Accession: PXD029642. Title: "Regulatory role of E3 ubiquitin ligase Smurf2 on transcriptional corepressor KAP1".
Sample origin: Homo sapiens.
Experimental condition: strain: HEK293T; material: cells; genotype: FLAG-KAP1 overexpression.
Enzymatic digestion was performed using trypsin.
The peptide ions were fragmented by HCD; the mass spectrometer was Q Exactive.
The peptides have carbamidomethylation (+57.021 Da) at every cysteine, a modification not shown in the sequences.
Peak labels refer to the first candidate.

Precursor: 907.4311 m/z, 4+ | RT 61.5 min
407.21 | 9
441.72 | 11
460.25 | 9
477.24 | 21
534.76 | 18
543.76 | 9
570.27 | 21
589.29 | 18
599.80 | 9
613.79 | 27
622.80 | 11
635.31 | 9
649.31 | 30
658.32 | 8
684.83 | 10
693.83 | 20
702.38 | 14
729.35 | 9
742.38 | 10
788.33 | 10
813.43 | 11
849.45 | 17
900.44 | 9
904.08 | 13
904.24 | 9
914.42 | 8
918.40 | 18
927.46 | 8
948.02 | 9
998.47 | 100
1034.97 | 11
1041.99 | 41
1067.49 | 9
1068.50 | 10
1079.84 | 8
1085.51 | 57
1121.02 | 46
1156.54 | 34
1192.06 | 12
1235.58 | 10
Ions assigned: 407.21 b9(2+), 441.72 b10-H2O(2+), 477.24 b11-H2O(2+), 534.76 b12-H2O(2+), 543.76 b12(2+), 570.27 b13-H2O(2+), 613.79 b14-H2O(2+), 622.80 b14(2+), 649.31 b15-H2O(2+), 658.32 b15(2+), 684.83 b16-H2O(2+), 693.83 b16(2+), 729.35 b17(2+), 742.38 b8, 788.33 y6, 813.43 b9, 914.42 y17(2+), 998.47 y19(2+), 1041.99 y20(2+), 1068.50 b12-H2O, 1085.51 y21(2+), 1121.02 y22(2+), 1156.54 y23(2+), 1192.06 y24(2+), 1235.58 y25(2+)
Peptide candidates:
#1 RSTAPSAAASAS(+27.99)ASAAASSPAGGGAEALELLEHCGVCR	0.20
#2 RSTAPSAAAS(+27.99)ASASAAASSPAGGGAEALELLEHCGVCR	0.15
Observed mass: 3625.695 Da